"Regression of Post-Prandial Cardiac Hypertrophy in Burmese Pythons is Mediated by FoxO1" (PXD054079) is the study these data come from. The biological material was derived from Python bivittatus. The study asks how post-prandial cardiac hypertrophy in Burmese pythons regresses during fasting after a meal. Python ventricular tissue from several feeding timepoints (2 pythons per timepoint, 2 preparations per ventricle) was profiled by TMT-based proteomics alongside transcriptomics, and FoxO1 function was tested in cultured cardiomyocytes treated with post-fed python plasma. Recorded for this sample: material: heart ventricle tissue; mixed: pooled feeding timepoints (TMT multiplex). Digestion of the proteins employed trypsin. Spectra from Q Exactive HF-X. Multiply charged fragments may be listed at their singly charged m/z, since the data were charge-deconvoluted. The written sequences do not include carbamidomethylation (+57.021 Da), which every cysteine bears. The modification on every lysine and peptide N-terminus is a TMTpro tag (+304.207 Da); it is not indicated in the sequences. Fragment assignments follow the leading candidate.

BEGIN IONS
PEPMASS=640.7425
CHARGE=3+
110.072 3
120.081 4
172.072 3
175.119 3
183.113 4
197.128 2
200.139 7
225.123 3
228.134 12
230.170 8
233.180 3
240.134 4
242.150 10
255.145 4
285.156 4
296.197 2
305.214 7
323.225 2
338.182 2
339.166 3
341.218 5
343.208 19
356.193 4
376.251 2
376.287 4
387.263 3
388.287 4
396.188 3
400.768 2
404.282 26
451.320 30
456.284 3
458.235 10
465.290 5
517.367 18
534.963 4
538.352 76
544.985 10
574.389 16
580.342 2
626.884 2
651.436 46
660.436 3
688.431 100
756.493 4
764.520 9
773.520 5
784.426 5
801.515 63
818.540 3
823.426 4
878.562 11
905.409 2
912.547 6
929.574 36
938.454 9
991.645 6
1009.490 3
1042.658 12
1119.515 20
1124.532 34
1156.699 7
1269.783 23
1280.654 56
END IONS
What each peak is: 451.320 [y_1] | 538.352 [y_2] | 651.436 [y_3] | 764.520 [y_4] | 878.562 [y_5] | 991.645 [y_6] | 404.282 [b_1] | 517.367 [b_2] | 574.389 [b_3] | 688.431 [b_4] | 801.515 [b_5] | 929.574 [b_6] | 1042.658 [b_7] | 1156.699 [b_8] | 1269.783 [b_9] | 912.547 [b_6-NH3] | 376.287 [a_1] | 660.436 [a_4] | 773.520 [a_5] | 172.072 [int GN] | 200.139 [int NL-CO] | 228.134 [int NL] | 242.150 [int LQ] | 285.156 [int LGN] | 341.218 [int LNL] | 356.193 [int NLQ] | 305.214 [tag ion]
ID: VLGNLQLNLLSK [99%]
Molecular formula: C75[13C]14H156N18[15N]4O23
Calculated mass: 1919.2065 Da
Precursor error: -0.4 ppm
Neutral mass: 1919.206 Da
Order taken from the database: none